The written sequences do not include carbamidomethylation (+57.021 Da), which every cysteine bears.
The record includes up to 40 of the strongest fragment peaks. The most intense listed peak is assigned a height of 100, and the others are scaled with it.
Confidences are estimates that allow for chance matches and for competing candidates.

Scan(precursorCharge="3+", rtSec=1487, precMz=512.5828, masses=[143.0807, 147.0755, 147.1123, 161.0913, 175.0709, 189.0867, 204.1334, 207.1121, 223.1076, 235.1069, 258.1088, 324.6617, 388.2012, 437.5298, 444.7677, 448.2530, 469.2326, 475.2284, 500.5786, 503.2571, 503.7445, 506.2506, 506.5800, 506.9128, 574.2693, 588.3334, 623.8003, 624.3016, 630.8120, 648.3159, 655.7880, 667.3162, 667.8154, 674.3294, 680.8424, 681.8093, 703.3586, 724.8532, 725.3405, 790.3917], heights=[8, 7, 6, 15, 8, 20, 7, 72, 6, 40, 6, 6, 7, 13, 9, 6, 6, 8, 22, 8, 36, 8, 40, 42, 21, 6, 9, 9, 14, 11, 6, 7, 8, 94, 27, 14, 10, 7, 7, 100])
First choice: STSIEETMRPQEK
Estimated confidence: 90%
Elemental formula: C62H106N18O25S | Matched intensity: 35% | Bond coverage: 5 of 12 | Stretches of unproven order: E5-E12
Identified fragments: 147.1123 is y1 +K; 574.2693 is y9²⁺; 630.8120 is y10²⁺ +I; 674.3294 is y11²⁺ +S; 724.8532 is y12²⁺ +T; 189.0867 is b2 +ST; 258.1088 is b3-H2O; 161.0913 is a2; 506.5800 is p-H2O³⁺; 506.9128 is p-NH3³⁺

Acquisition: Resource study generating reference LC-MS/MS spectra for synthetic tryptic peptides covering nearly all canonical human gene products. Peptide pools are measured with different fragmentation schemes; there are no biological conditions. Sample details: run type: standard. The spectra were recorded with HCD fragmentation. Sample: chemically synthesised peptides.